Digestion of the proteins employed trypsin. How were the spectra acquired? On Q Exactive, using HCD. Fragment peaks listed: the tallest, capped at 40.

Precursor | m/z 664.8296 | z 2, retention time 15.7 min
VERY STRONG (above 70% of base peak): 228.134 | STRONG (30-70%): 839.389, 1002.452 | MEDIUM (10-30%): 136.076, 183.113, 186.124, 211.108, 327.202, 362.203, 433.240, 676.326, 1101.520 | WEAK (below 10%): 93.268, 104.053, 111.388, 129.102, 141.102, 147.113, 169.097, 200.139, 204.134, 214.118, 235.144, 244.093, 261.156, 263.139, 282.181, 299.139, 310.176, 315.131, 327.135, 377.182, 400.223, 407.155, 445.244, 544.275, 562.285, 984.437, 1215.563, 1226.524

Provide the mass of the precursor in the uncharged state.
That works out to 1327.645 Da: (m/z − 1.00728) × 2.

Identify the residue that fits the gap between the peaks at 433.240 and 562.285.
Delta = 129.045; match: glutamate (E) (residue mass 129.043).

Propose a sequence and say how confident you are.
INVYYNEATGGK [99%]

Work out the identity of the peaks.
147.113 [y1], 204.134 [y2], 261.156 [y3], 362.203 [y4], 433.240 [y5], 562.285 [y6], 676.326 [y7], 839.389 [y8], 1002.452 [y9], 1101.520 [y10], 1215.563 [y11], 228.134 [b2], 327.202 [b3], 129.102 [y1-H2O], 186.124 [y2-H2O], 544.275 [y6-H2O], 984.437 [y9-H2O], 211.108 [b2-NH3], 310.176 [b3-NH3], 200.139 [a2], 214.118 [NV internal], 235.144 [VY-CO internal], 244.093 [NE internal], 263.139 [VY internal], 299.139 [YY-CO internal], 315.131 [NEA internal], 327.135 [YY internal], 377.182 [NVY internal], 407.155 [YNE internal], 136.076 [imm. Y]

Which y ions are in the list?
y1, y2, y3, y4, y5, y6, y7, y8, y9, y10 and y11.

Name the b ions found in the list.
b2 and b3.